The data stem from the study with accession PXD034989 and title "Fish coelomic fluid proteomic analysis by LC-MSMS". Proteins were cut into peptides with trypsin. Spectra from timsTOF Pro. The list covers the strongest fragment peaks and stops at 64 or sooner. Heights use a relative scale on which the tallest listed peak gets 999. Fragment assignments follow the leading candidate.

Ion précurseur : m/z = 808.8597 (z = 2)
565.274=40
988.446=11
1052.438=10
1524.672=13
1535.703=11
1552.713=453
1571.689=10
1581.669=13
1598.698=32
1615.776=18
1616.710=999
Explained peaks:
ion	m/z
y5	565.274
b8-CH4SO	988.446
b8	1052.438
prec	1616.710
Candidate: YRQEVNM(+15.99)DAMSTR - weak
Measured neutral mass: 1615.705 Da